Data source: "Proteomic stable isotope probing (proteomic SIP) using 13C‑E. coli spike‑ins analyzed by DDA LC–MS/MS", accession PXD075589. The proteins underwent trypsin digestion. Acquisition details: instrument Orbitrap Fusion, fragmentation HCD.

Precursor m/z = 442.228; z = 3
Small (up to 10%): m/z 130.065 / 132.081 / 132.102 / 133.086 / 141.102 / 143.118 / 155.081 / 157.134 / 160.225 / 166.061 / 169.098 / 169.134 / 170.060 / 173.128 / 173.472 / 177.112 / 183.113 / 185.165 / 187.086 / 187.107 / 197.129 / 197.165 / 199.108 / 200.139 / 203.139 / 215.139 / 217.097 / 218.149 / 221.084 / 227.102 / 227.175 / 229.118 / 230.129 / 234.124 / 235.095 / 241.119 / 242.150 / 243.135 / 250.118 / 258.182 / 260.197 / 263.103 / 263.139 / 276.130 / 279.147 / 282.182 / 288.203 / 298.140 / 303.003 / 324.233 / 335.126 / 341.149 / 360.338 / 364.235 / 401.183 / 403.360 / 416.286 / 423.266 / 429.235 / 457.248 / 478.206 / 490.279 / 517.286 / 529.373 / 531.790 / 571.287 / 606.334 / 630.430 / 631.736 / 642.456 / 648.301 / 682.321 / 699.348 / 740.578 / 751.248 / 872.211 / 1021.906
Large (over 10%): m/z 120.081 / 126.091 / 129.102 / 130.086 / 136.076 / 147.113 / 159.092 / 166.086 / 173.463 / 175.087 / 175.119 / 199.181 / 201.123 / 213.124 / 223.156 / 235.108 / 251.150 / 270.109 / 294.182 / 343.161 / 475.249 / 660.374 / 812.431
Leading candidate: DFLHIQNYFK
Assignment confidence: almost certain
PTMs: none; Theoretical neutral mass: 1323.6612 Da; Neutral mass: 1323.662 Da
Ions assigned: {"120.081": "immonium F", "129.102": "y1-H2O", "130.086": "y1-NH3", "136.076": "immonium Y", "147.113": "y1", "235.108": "a2", "263.103": "b2", "294.182": "y2", "364.235": "internal LHI", "457.248": "y3", "475.249": "y7^2", "531.790": "y8^2", "571.287": "y4", "682.321": "y5-NH3", "699.348": "y5", "812.431": "y6"}